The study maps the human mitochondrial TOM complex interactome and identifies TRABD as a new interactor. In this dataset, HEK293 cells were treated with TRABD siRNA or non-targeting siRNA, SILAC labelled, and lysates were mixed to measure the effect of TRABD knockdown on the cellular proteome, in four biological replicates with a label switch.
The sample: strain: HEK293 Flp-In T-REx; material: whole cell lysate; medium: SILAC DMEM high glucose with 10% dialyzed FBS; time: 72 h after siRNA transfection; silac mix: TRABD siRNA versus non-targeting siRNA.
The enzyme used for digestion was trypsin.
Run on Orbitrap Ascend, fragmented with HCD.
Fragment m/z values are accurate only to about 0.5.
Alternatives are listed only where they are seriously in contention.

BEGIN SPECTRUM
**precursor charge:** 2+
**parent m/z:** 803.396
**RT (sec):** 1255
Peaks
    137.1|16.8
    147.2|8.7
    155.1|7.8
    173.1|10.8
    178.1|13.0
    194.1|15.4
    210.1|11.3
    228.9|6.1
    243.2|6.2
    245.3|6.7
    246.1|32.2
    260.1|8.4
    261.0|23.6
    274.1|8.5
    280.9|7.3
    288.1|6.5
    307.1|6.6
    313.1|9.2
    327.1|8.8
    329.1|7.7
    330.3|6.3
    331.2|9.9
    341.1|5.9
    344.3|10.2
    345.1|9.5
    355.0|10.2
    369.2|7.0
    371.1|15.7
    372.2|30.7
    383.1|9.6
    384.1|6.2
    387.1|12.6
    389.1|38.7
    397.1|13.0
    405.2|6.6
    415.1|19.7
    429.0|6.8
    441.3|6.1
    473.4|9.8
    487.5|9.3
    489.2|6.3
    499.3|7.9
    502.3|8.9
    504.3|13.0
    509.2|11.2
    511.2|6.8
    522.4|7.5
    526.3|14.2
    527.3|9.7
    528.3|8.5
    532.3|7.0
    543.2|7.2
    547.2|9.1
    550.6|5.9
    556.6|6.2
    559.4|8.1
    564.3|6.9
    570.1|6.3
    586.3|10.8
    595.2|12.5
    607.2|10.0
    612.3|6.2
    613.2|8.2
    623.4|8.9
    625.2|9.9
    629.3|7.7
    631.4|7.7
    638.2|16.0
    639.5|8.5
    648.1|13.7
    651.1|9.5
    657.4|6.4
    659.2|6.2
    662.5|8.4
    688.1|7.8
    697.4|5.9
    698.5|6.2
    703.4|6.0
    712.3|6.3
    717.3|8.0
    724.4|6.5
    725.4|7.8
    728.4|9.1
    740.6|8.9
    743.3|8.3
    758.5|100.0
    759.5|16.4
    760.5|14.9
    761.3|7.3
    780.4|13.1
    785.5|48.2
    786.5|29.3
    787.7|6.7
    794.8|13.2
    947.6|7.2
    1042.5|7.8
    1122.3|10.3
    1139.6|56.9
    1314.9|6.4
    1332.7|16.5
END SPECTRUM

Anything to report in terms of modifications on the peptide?
Yes, the peptide has carbamidomethylation on C1, a heavy SILAC label on K4 and a heavy SILAC label on K15.

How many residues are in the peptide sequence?
Peptide length = 15 residues.

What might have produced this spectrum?
C[+57.0215]IGK[+8.0142]PGGSLDNSEQK[+8.0142] [0.99]

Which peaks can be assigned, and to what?
- 137.1: y1-H2O+
- 155.1: y1+
- 246.1: a2+
- 274.1: b2+
- 313.1: b3-H2O+
- 331.2: b3+
- 499.3: y4+
- 547.2: b5-NH3+
- 564.3: b5+
- 613.2: y5+
- 662.5: b13++
- 728.4: y6+
- 1042.5: y10+
- 1139.6: y11+
- 1332.7: y13+